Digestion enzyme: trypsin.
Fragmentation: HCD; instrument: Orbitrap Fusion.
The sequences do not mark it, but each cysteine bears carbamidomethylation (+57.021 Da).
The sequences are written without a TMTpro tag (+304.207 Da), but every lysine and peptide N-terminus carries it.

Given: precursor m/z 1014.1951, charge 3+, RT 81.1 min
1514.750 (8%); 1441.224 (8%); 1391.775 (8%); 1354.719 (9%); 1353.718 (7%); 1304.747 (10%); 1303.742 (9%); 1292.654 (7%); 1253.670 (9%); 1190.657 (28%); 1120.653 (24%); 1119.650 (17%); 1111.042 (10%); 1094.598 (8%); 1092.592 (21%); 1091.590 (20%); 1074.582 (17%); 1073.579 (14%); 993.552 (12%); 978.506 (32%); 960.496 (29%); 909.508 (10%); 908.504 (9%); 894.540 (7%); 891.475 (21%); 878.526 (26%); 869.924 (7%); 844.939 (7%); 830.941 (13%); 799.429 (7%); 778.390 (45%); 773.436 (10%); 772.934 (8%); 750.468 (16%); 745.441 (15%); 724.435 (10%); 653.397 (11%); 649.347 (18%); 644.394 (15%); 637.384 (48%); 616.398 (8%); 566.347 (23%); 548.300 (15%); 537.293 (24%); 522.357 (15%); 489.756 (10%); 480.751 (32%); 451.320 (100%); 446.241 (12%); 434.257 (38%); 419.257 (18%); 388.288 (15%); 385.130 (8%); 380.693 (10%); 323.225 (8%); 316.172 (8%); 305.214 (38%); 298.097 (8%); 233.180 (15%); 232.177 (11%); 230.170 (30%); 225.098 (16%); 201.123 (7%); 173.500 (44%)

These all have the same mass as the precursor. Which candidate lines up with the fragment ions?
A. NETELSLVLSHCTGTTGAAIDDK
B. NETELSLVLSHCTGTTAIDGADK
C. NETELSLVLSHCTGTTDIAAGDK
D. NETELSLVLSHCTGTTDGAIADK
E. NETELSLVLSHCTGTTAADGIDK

The answer is D. A count of matched b and y ions gives 14 for A, 15 for B, 15 for C, 17 for D and 14 for E.

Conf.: 0.99
Identified fragments:
| m/z | ion |
|---|---|
| 451.320 | y1 +K |
| 566.347 | y2 +D |
| 637.384 | y3 +A |
| 750.468 | y4 +I |
| 878.526 | y6 +GA |
| 993.552 | y7 +D |
| 1094.598 | y8 +T |
| 1353.718 | y11 +TGT |
| 419.257 | b1 +N |
| 548.300 | b2 +E |
| 649.347 | b3 +T |
| 778.390 | b4 +E |
| 891.475 | b5 +L |
| 978.506 | b6 +S |
| 1091.590 | b7 +L |
| 1190.657 | b8 +V |
| 1303.742 | b9 +L |
| 960.496 | b6-H2O |
| 1073.579 | b7-H2O |
| 201.123 | internal LS |
| 225.098 | internal SH |
| 298.097 | internal HC |
| 385.130 | internal SHC |
| 305.214 | intact tag |
| 1074.582 | b7-H2O isotope |
| 1092.592 | b7 isotope |
| 1304.747 | b9 isotope |
| 1354.719 | y11 isotope |